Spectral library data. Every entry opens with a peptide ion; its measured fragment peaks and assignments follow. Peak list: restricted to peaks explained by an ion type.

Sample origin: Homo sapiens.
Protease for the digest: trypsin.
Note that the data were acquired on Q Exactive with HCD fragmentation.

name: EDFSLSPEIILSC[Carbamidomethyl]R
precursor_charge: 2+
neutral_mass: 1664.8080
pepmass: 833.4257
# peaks
120.0822 -> 5184 Imm-F
175.1215 -> 1983 y1
245.0814 -> 1591 b2
422.1890 -> 990 y3
461.1777 -> 984 b4-18
535.2681 -> 1011 y4
648.3596 -> 1039 y5
661.2915 -> 612 b6-18
743.4228 -> 615 y6-18
872.4799 -> 628 y7-18
987.5438 -> 9999 y8
1056.5554 -> 658 y9-18
1074.5707 -> 6976 y9
1187.6494 -> 1673 y10
1274.6654 -> 1263 y11
//
How sure: firm, 99%

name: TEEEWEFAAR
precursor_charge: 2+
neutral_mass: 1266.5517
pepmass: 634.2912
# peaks
102.0561 -> 1916 Imm-E
120.0822 -> 2842 Imm-F
159.0965 -> 1670 Imm-W
175.1214 -> 2610 y1
203.1049 -> 9999 a2
213.0890 -> 1539 b2-18
231.1003 -> 9384 b2
241.0838 -> 1100 int. EE-18
246.1608 -> 1057 y2
259.0956 -> 1879 int. EE
316.1360 -> 827 int. EW
317.1967 -> 1569 y3
342.1365 -> 652 b3-18
360.1453 -> 2042 b3
464.2676 -> 3993 y4
489.1919 -> 780 b4
575.2964 -> 560 y5-18
593.3119 -> 4678 y5
779.3948 -> 6650 y6
908.4360 -> 4185 y7
1037.4792 -> 7706 y8
//
How sure: firm, 99%

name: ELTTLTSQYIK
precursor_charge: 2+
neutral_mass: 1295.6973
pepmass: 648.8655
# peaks
101.0720 -> 1949 Imm-Q
102.0561 -> 2998 a1
129.1035 -> 4146 y1-18
130.0877 -> 2169 y1-17
136.0771 -> 4163 Imm-Y
147.1146 -> 4538 y1
215.1418 -> 9999 a2
225.1273 -> 1923 b2-18
243.1375 -> 3362 b2
260.2005 -> 1276 y2
326.1750 -> 1960 b3-18
423.2696 -> 1884 y3
427.2258 -> 1604 b4-18
480.2169 -> 1143 int. TSQY
638.3597 -> 3127 y5
739.4080 -> 8121 y6
852.4877 -> 4504 y7
953.5358 -> 3923 y8
1054.5847 -> 4069 y9
//
How sure: firm, 99%

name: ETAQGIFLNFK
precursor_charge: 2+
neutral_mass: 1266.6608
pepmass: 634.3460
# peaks
101.0722 -> 3199 Imm-Q
102.0563 -> 3023 a1
120.0822 -> 9999 Imm-F
129.1036 -> 6712 y1-18
130.0872 -> 2882 y1-17
147.1144 -> 4636 y1
203.1046 -> 3234 a2
213.0894 -> 2718 b2-18
231.1015 -> 1317 b2
284.1247 -> 2418 b3-18
294.1864 -> 2158 y2
301.1557 -> 1401 int. TAQ
375.2073 -> 1095 int. FLN
408.2291 -> 3465 y3
469.2092 -> 2804 b5-18
521.3124 -> 1800 y4
668.3830 -> 5057 y5
838.4970 -> 6242 y7
949.5213 -> 2326 y8-17
1037.5822 -> 1480 y9
//
How sure: firm, 99%

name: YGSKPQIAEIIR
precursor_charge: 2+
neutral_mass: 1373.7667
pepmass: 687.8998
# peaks
101.0722 -> 421 Imm-Q
102.0563 -> 480 Imm-E
136.0772 -> 991 Imm-Y
175.1207 -> 1507 y1
221.0943 -> 672 b2
255.1509 -> 488 int. GSK-18
273.1603 -> 683 int. GSK
308.1297 -> 507 b3
401.2932 -> 321 y3
418.2211 -> 510 b4-18
436.2218 -> 418 b4
470.2946 -> 669 y8^2+
534.3390 -> 866 y9^2+
601.3785 -> 684 y5
606.3667 -> 613 y11^2+
678.8904 -> 482 p-18^2+
714.4638 -> 573 y6
842.5276 -> 633 y7
939.5742 -> 9999 y8
//
How sure: firm, 99%